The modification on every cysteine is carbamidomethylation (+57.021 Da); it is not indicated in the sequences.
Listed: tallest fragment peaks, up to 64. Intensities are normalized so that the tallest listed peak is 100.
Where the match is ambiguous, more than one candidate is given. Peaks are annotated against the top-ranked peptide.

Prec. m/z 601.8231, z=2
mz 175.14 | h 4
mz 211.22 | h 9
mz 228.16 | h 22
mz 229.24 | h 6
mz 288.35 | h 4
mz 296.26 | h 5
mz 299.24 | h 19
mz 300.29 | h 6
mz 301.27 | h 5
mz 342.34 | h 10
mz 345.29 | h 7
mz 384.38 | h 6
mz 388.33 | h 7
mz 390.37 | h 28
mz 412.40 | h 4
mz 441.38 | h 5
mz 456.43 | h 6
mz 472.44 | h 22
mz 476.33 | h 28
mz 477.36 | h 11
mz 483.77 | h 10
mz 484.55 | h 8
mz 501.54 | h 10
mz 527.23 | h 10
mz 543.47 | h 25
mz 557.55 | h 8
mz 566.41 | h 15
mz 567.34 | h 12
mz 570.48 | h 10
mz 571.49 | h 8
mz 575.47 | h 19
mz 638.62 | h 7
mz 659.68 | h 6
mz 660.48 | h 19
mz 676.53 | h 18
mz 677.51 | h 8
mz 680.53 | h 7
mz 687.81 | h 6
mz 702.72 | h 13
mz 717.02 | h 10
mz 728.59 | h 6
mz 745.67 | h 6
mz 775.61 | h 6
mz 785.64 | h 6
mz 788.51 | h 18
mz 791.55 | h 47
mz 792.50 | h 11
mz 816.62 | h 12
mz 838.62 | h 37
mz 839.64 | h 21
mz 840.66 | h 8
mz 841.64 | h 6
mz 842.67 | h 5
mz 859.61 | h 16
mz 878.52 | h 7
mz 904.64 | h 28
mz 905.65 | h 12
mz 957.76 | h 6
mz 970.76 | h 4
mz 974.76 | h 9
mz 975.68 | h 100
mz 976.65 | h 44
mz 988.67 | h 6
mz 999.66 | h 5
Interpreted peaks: y4 (476.33) | y5 +V (575.47) | y5²⁺ (288.35) | y6 +T (676.53) | y7 +N(+0.98) (791.55) | y8 +L (904.64) | y9 +A (975.68) | b2 +VQ (228.16) | b3 +A (299.24) | b4 +L (412.40) | y3-NH3 (345.29) | y9-H2O (957.76) | b2-NH3 (211.22) | a4 (384.38) | y4 13C (477.36) | y6 13C (677.51) | y7 13C (792.50) | y8 13C (905.65) | y9 13C (976.65)
Best candidate: VQALN(+0.98)TVNQSK
Probability: 98%
Competing matches: none
Modifications: deamidation on N5
Calculated monoisotopic mass: 1201.6303 Da
Explained intensity: 46%
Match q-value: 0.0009
Species: Homo sapiens
Precursor neutral mass: 1201.632 Da

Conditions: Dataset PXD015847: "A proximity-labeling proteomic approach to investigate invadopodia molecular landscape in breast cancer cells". The sample was taken from Homo sapiens. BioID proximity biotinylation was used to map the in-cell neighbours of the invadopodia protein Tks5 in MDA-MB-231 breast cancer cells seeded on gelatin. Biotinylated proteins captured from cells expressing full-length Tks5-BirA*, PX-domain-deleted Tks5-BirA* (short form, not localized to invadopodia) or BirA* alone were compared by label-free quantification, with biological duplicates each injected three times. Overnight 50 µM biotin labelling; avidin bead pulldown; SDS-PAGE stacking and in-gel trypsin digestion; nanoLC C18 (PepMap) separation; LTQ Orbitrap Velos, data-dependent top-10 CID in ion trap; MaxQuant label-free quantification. The sample: strain: MDA-MB-231; material: cells; extract: avidin pulldown of biotinylated proteins. Cleavage enzyme: trypsin. Acquisition was done on LTQ Orbitrap Velos. Fragment m/z values are accurate only to about 0.5.